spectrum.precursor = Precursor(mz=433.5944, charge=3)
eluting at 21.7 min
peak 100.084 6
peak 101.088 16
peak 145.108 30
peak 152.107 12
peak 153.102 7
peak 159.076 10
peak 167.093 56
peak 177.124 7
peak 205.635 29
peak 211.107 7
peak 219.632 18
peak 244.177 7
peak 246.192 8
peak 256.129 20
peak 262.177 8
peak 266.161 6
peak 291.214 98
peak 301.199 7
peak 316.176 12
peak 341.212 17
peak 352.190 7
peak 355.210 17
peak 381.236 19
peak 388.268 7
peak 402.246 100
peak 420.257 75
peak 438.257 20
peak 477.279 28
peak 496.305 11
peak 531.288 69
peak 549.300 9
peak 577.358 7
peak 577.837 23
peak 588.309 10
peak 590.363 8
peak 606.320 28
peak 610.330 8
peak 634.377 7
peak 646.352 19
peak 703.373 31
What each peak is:
  291.21 y(1) +K(itraq4)
  420.26 y(2) +E
  477.28 y(3) +G
  590.36 y(4) +L
  496.31 y(6)++ +K(itraq4)E
  355.21 b(3)++ +(itraq4)-YK(itraq4)E
  402.25 y(2)-H2O
  145.11 whole tag
Peptide: (itraq4)-YK(itraq4)ELGEK(itraq4)
Estimated confidence: almost certain, 99%
Not ruled out: n/a
PTMs: an iTRAQ 4-plex tag on the N-terminus, an iTRAQ 4-plex tag on K2 and an iTRAQ 4-plex tag on K7
Formula: C51[13C]9H99N12[15N]3O16
Share of listed intensity explained: 42%
Organism: Homo sapiens
Residues the ladder does not order: K2-E3

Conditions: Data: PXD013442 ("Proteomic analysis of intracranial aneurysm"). The sample analysed here came from Homo sapiens. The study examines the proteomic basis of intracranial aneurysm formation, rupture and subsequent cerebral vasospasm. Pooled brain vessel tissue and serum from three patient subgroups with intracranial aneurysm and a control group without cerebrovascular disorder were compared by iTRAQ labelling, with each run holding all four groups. Recorded for this sample: material: brain vessel tissue; groups in itraq mix: control and three intracranial aneurysm subgroups (pooled). The enzyme used for digestion was trypsin. The fragmentation method was HCD, and the measurements were made on LTQ Orbitrap.